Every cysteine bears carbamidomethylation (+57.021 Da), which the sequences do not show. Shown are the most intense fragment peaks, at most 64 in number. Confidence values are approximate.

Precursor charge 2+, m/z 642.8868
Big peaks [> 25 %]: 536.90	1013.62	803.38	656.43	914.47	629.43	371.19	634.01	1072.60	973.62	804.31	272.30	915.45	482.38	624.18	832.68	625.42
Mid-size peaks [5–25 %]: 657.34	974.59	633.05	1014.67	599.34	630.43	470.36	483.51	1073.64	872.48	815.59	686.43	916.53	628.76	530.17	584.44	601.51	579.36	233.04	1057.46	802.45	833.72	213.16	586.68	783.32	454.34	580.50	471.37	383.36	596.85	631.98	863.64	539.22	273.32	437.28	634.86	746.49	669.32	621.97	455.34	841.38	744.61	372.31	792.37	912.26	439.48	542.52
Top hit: IVVGLFGEVVPR
Posterior probability: 99%
Lower-ranked matches: none
Mods: none | Theoretical neutral mass: 1283.7602 Da | Bonds covered: 9 of 11 | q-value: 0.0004 | Taxon: Ceratopteris richardii | Stretches of unproven order: I1-V2, P11-R12
Fragment annotation: 272.30 y2, 371.19 y3, 470.36 y4, 599.34 y5, 656.43 y6, 803.38 y7, 916.53 y8, 973.62 y9, 1072.60 y10, 536.90 y10 2+, 213.16 b2, 482.38 b5, 629.43 b6, 686.43 b7, 815.59 b8, 914.47 b9, 1013.62 b10, 454.34 a5, 634.01 prec-H2O 2+, 372.31 y3 iso1, 630.43 b6 iso1, 657.34 y6 iso1, 804.31 y7 iso1, 915.45 b9 iso1, 974.59 y9 iso1, 1014.67 b10 iso1, 1073.64 y10 iso1

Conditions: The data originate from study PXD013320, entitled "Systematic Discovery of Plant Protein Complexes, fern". The sample material stems from Ceratopteris richardii. Recorded for this sample: run type: fraction series; material: frond extract; extract: native extract, size exclusion chromatography. Protein digestion was performed with trypsin. The spectra were recorded on Orbitrap Fusion. MS2 resolution: low (0.5 m/z tolerance).